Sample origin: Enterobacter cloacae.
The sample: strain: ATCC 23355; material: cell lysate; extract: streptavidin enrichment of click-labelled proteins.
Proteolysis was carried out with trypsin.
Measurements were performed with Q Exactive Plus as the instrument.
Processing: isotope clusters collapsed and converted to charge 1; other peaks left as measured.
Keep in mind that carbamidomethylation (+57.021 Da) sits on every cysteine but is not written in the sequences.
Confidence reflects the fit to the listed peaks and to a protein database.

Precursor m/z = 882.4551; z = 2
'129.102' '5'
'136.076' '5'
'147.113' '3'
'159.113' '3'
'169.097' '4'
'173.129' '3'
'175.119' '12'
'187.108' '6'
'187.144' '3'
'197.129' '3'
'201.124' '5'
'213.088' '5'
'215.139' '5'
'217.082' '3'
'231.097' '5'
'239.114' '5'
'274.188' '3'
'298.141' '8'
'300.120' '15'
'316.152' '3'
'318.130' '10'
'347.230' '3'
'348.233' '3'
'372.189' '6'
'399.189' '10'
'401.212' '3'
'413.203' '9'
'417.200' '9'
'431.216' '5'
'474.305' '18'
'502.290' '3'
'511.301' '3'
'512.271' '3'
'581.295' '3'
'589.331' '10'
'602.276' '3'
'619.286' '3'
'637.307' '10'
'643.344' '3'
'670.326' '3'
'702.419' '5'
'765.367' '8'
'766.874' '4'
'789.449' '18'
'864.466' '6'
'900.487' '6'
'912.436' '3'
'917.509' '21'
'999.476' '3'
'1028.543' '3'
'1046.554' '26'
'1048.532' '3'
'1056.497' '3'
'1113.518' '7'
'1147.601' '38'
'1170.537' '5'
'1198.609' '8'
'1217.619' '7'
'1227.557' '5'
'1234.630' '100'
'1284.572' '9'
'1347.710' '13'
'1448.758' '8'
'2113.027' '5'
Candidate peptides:
- VSETLSTEQSLDSLVR, high, 99%
Modified residues: none; Molecular formula: C73H126N20O30; Share of listed intensity explained: 74%; Bonds covered: 13 of 15; Precursor neutral mass: 1762.896 Da; Order taken from the database: V1-S2, S13-L14
Peak labels: 1234.630 y11; 1147.601 y10; 1046.554 y9; 917.509 y8; 789.449 y7; 474.305 y4; 300.120 internal-SET-H2O; 1347.710 y12; 175.119 y1; 399.189 b4-H2O; 318.130 internal-SET; 589.331 y5; 417.200 b4; 298.141 b3-H2O; 1448.758 y13; 1217.619 y11-NH3; 187.108 b2; 900.487 y8-NH3; 431.216 internal-SETL; 201.124 internal-LS; 702.419 y6; 213.088 internal-ET-H2O; 215.139 internal-TL; 231.097 internal-ET; 169.097 b2-H2O; 217.082 internal-SE; 187.144 internal-TL-CO; 1028.543 y9-H2O; 316.152 b3; 197.129 internal-TL-H2O; 274.188 y2; 159.113 a2; 173.129 internal-LS-CO; 512.271 b5-H2O